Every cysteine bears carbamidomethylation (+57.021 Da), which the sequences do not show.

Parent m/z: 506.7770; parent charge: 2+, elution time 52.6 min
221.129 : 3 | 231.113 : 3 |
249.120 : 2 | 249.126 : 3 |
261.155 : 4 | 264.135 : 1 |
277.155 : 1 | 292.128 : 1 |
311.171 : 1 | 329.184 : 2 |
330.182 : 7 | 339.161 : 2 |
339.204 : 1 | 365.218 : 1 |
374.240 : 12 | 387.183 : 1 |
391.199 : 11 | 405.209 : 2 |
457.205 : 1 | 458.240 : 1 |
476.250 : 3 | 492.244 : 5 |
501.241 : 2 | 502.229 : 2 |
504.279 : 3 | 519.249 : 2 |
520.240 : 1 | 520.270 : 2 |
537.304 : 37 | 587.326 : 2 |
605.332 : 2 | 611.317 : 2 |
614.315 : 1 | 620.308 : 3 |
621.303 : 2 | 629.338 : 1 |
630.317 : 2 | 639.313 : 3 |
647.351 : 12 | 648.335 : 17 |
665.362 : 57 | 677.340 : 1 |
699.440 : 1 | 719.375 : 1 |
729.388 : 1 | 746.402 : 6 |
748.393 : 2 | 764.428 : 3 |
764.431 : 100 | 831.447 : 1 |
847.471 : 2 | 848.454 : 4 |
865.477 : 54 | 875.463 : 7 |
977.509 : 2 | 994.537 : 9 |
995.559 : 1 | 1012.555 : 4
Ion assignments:
- 261.155: y(2)+
- 374.240: y(3)+
- 537.304: y(4)+
- 665.362: y(5)+
- 764.431: y(6)+
- 865.477: y(7)+
- 249.126: b(2)+
- 476.250: b(4)+
- 639.313: b(5)+
- 648.335: y(5)-NH3+
- 847.471: y(7)-H2O+
- 848.454: y(7)-NH3+
- 231.113: b(2)-H2O+
- 330.182: b(3)-H2O+
- 458.240: b(4)-H2O+
- 621.303: b(5)-H2O+
- 221.129: a(2)+
- 611.317: a(5)+
- 264.135: int(QY-CO)
- 277.155: int(YL)
- 292.128: int(QY)
- 311.171: int(TVQ-H2O)
- 329.184: int(TVQ)
- 391.199: int(VQY)
- 492.244: int(TVQY)
- 504.279: int(VQYL)
ID: FTVQYLNK, 99%
PTMs: none; Formula: C48H73N11O13; Calculated monoisotopic mass: 1011.5389 Da; Backbone bonds with an ion: 6 of 7; Observed mass: 1011.539 Da; Residues the ladder does not order: N7-K8

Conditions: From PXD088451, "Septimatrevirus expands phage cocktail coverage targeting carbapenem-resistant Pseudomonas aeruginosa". The peptides come from proteins digested with trypsin. Instrument of acquisition: timsTOF HT.